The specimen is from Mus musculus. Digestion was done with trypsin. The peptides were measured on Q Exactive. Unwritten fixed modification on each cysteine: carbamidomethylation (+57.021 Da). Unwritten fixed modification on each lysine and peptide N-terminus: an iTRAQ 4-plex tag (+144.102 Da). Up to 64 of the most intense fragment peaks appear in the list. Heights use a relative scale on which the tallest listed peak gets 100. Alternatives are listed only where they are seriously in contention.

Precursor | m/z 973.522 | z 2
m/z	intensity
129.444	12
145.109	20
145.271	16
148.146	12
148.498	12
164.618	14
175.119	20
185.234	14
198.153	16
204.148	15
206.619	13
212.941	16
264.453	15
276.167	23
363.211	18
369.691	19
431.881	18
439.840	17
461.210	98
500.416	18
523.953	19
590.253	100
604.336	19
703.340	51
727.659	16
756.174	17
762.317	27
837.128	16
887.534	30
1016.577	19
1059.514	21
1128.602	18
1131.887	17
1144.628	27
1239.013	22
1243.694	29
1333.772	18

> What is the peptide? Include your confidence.
SNDEIVQELVASIQTR (prob. 99%)

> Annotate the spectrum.
175.119: y1
276.167: y2
604.336: y5
887.534: y8
1016.577: y9
1144.628: y10
1243.694: y11
461.210: b3
590.253: b4
703.340: b5
1059.514: b8
204.148: a1
145.109: tag ion

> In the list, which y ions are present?
y1, y2, y5, y8, y9, y10 and y11.

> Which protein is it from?
Dynein, axonemal, heavy chain 6 (Dnah6, E9Q0B6), residues 3839 to 3854.

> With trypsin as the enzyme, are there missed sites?
No site was missed.

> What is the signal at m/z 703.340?
The identity of the m/z 703.340 peak is b5: the first 5 residues (SNDEI), charge 1+.